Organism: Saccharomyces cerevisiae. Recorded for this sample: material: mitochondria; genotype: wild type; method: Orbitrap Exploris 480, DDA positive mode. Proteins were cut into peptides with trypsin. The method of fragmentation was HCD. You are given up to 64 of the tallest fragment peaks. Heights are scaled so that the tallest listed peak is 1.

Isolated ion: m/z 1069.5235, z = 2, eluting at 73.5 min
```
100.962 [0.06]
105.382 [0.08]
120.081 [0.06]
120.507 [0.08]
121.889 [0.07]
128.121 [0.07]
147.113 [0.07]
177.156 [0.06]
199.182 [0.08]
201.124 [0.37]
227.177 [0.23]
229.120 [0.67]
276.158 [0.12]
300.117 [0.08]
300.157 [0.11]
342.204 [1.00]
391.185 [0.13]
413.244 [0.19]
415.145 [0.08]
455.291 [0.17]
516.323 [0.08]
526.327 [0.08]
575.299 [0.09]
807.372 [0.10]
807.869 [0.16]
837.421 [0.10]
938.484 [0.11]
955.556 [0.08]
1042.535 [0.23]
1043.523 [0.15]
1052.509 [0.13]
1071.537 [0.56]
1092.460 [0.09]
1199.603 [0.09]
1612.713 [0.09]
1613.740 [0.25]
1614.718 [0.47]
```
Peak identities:
  120.081 Imm-F
  147.113 y1
  199.182 internal-IL-CO
  201.124 a2
  227.177 internal-IL
  229.120 b2
  276.158 y2
  300.157 internal-AID
  342.204 b3
  391.185 y3
  415.145 internal-PSDD
  455.291 b4
  526.327 b5
  1612.713 y14
Proposed sequence: DILLAPSDDFNTNFAIDEK (prob. 90%)
Modified residues: none; Molecular formula: C95H144N22O34; Calculated mass: 2137.0215 Da; Share of listed intensity explained: 49%; Cleavages seen: 7 of 18; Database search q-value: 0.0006; Protein match: Protein FMP25, mitochondrial (FMP25, Q08023); Position in protein: 189-207; Species: Saccharomyces cerevisiae; Measured neutral mass: 2137.032 Da; Residues whose order the peaks leave open: D1-I2, P6-I16